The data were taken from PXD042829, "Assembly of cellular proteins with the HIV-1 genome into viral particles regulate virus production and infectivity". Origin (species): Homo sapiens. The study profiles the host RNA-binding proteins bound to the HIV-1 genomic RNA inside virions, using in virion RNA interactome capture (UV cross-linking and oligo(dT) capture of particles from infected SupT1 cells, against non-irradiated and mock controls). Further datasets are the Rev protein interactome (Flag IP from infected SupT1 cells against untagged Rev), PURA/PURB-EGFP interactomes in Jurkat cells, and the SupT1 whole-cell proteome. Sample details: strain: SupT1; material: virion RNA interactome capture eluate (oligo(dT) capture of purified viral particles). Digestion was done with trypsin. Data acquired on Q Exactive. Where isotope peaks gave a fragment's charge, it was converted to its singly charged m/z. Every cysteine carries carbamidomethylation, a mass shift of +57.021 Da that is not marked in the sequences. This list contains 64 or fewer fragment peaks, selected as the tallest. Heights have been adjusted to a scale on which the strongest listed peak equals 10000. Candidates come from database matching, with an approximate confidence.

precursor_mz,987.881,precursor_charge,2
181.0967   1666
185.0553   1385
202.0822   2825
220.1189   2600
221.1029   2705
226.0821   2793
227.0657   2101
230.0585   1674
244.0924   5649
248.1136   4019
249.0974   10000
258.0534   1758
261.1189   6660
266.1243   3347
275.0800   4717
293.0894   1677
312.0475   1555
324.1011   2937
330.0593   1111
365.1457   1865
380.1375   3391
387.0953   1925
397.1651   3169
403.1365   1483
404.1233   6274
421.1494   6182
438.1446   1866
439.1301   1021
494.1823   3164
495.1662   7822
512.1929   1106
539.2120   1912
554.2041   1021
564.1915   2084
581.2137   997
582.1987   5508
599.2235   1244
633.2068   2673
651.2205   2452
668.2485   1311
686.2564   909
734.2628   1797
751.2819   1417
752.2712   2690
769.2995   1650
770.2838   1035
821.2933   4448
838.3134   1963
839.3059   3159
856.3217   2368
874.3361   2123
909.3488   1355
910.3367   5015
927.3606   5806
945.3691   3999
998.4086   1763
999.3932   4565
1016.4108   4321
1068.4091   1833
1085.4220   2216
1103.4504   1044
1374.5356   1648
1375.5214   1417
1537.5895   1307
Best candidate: QHMDSSTSAASSSNYCNQ, probability 99%
Matched intensity: 64% | Backbone bonds with an ion: 11 of 17 | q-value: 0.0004 | Measured neutral mass: 1973.747 Da | Termini: one end was not made by the enzyme
Annotation:
- y2, 261.1189
- y3, 421.1494
- b2, 266.1243
- b3, 397.1651
- b4, 512.1929
- b5, 599.2235
- b6, 686.2564
- b8, 874.3361
- b9, 945.3691
- b10, 1016.4108
- b11, 1103.4504
- y2-NH3, 244.0924
- y3-H2O, 403.1365
- y3-NH3, 404.1233
- b2-H2O, 248.1136
- b2-NH3, 249.0974
- b3-NH3, 380.1375
- b4-H2O, 494.1823
- b4-NH3, 495.1662
- b5-H2O, 581.2137
- b5-NH3, 582.1987
- b6-H2O, 668.2485
- b7-H2O, 769.2995
- b7-NH3, 770.2838
- b8-H2O, 856.3217
- b9-H2O, 927.3606
- b10-H2O, 998.4086
- b11-H2O, 1085.4220
- b15-NH3, 1537.5895
- int SN, 202.0822
- int CN, 275.0800
- int YC, 324.1011
- int SNY, 365.1457
- int NYC, 438.1446